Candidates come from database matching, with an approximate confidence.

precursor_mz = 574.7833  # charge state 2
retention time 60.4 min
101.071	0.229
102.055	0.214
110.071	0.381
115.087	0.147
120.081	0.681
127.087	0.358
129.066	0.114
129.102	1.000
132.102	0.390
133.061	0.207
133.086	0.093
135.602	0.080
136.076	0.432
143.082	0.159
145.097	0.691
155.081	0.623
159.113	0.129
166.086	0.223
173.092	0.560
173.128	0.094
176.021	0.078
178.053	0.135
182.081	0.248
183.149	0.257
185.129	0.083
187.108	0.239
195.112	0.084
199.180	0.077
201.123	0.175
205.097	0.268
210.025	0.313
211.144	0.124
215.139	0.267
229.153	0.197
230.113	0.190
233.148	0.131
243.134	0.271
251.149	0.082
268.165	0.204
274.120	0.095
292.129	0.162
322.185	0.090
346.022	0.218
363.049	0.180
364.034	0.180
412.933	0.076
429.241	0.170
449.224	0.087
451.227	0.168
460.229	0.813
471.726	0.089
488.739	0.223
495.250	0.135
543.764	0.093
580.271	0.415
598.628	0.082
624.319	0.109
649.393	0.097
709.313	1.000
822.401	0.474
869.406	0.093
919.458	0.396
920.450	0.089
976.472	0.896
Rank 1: TAGPLEEERF
Confidence: 99%
Other candidates: none
Modifications: none
Formula: C50H77N13O18
Monoisotopic mass: 1147.5510 Da
Precursor error: +1.0 ppm
Protein: Biliverdin reductase A (BLVRA, P53004)
Protein positions: 153-162
Neutral mass: 1147.552 Da
Order not fixed by the main ion series: T1-A2
Peak annotations:
101.071	0.229 <internal AG-CO>
102.055	0.214 <E immonium>
110.071	0.381 <?>
115.087	0.147 <?>
120.081	0.681 <F immonium>
127.087	0.358 <?>
129.066	0.114 <internal AG>
129.102	1.000 <?>
132.102	0.390 <?>
133.061	0.207 <?>
133.086	0.093 <?>
135.602	0.080 <?>
136.076	0.432 <?>
143.082	0.159 <?>
145.097	0.691 <a2>
155.081	0.623 <b2-H2O>
159.113	0.129 <?>
166.086	0.223 <y1>
173.092	0.560 <b2>
173.128	0.094 <?>
176.021	0.078 <?>
178.053	0.135 <?>
182.081	0.248 <?>
183.149	0.257 <internal PL-CO>
185.129	0.083 <?>
187.108	0.239 <?>
195.112	0.084 <?>
199.180	0.077 <?>
201.123	0.175 <?>
205.097	0.268 <?>
210.025	0.313 <?>
211.144	0.124 <internal PL>
215.139	0.267 <internal LE-CO>
229.153	0.197 <?>
230.113	0.190 <b3>
233.148	0.131 <?>
243.134	0.271 <internal LE>
251.149	0.082 <?>
268.165	0.204 <internal GPL>
274.120	0.095 <?>
292.129	0.162 <?>
322.185	0.090 <y2>
346.022	0.218 <?>
363.049	0.180 <?>
364.034	0.180 <?>
412.933	0.076 <?>
429.241	0.170 <?>
449.224	0.087 <?>
451.227	0.168 <y3>
460.229	0.813 <y7²⁺>
471.726	0.089 <?>
488.739	0.223 <y8²⁺>
495.250	0.135 <?>
543.764	0.093 <?>
580.271	0.415 <y4>
598.628	0.082 <?>
624.319	0.109 <?>
649.393	0.097 <?>
709.313	1.000 <y5>
822.401	0.474 <y6>
869.406	0.093 <?>
919.458	0.396 <y7>
920.450	0.089 <?>
976.472	0.896 <y8>

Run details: The sample material stems from Homo sapiens. Digestion protease: chymotrypsin. The instrument in this experiment was Q Exactive Plus; ions were fragmented by HCD.